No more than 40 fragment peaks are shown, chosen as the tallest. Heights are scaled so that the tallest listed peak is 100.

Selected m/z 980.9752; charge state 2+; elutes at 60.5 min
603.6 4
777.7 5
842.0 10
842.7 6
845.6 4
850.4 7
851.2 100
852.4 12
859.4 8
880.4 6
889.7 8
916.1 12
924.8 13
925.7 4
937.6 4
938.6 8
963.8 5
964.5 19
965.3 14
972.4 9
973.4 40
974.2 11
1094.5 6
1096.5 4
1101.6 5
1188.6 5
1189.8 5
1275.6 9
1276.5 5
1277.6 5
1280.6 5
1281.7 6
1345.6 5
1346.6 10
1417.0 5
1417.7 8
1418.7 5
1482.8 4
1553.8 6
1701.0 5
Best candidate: NFPSVAASSYQEYKQNK
Probability: 0.90
Modified residues: none
Elemental formula: C87H129N23O29
Monoisotopic mass: 1959.9327 Da
Precursor mass error: +1.6 ppm
Order taken from the database: N1-A6, A7-Y10, Q11-E12, Y13-Q15, N16-K17
Fragment ions: precursor-H2O++ = 972.4 | b12+ = 1281.7 | y11+ = 1345.6 | b15+ = 1701.0 | y7+ = 937.6

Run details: The sample originates from Drosophila melanogaster. Formaldehyde-crosslinked nuclear extracts from 12-24 h embryos; tandem IgG and streptavidin affinity purification of tagged baits; on-bead trypsin digestion; C18 StageTip desalting; LC-MS/MS on Orbitrap Velos Pro, Elite or Exploris 480. Sample details: material: embryo nuclear extract; time: 12 to 24 h embryos; treatment: bait Ez and jing (split-tag); genotype: split-tag transgenic line; method: split-tag affinity purification. The enzyme used for digestion was trypsin. The experiment used CID for fragmentation. The fragment scans are low resolution (about ±0.5 m/z).